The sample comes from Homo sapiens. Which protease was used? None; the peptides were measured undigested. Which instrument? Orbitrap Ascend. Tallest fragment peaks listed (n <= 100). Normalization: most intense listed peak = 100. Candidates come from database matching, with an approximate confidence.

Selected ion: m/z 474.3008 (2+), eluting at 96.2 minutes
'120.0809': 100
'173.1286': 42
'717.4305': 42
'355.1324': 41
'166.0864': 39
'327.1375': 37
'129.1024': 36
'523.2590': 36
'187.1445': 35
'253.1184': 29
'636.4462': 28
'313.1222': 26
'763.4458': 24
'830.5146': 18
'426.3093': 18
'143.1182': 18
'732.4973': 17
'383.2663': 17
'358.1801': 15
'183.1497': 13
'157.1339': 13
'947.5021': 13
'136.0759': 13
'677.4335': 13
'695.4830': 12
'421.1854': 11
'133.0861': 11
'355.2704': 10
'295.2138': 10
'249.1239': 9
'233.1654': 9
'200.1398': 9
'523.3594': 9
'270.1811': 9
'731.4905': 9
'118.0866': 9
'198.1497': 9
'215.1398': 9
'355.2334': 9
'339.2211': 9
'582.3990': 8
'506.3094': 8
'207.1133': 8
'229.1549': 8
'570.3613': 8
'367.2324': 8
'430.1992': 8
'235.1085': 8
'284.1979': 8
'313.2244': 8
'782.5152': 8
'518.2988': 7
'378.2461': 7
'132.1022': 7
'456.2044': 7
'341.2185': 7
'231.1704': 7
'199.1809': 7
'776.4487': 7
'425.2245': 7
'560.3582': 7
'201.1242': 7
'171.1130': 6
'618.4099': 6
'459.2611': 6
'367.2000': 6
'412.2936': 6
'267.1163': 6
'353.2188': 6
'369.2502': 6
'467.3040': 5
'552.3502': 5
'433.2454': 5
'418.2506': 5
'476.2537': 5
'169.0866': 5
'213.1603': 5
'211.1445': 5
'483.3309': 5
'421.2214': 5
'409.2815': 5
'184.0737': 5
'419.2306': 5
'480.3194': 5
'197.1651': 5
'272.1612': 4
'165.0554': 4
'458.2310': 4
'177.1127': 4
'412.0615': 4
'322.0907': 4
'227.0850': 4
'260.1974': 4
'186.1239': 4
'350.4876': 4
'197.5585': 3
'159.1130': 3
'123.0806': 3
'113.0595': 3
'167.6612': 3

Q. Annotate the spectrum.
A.
y1+: 118.0866
y2+: 231.1704
b3+: 355.2704
b4+: 412.2936
b5+: 483.3309
b6+: 570.3613
b7+: 717.4305
b8+: 830.5146
y2-H2O+: 213.1603
y5-H2O+: 518.2988
b5-H2O++: 233.1654
b6-H2O+: 552.3502
imm. F: 120.0809

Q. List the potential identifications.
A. KILGASFLV
How sure: confident, 99%
Further peaks fit a co-eluting peptide: AKILPIM[Oxidation]F (2+, m/z 474.78): y1+ 166.0864, b2+ 200.1398, y2+ 313.1222, b3+ 313.2244, b4+ 426.3093, y4+ 523.2590, b5+ 523.3594, b6+ 636.4462